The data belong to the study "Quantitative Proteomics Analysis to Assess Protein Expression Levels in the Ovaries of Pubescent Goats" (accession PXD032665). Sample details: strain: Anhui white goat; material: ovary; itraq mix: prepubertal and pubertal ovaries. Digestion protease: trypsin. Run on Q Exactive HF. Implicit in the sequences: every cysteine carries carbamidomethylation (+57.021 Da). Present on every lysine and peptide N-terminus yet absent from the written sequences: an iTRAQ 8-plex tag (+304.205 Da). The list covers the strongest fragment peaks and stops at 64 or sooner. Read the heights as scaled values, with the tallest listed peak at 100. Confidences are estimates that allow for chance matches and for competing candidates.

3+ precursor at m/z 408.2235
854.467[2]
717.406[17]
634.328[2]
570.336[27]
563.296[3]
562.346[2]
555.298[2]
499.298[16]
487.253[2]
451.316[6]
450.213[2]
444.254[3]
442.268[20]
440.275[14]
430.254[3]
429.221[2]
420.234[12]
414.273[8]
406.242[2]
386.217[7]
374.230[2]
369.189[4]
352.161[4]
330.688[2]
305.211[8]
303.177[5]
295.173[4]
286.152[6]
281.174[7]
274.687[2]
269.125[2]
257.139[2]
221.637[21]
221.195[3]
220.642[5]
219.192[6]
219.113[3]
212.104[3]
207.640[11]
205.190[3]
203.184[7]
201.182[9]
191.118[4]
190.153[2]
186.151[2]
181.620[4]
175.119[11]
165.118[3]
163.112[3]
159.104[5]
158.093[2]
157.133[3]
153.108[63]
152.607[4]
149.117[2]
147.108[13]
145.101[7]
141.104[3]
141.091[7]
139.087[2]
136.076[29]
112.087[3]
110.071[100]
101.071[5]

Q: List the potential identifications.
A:
1) HFALM[+15.9949]QR, almost certain, 99%

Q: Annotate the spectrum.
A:
m/z 175.119: y1
m/z 303.177: y2
m/z 450.213: y3
m/z 563.296: y4
m/z 634.328: y5
m/z 442.268: b1
m/z 221.637: b1++
m/z 295.173: b2++
m/z 330.688: b3++
m/z 158.093: y1-NH3
m/z 286.152: y2-NH3
m/z 499.298: y4-CH4SO
m/z 570.336: y5-CH4SO
m/z 717.406: y6-CH4SO
m/z 414.273: a1
m/z 101.071: immonium Q
m/z 110.071: immonium H
m/z 112.087: immonium R-NH3
m/z 305.211: cleaved tag

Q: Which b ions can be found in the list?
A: b1, b2 and b3.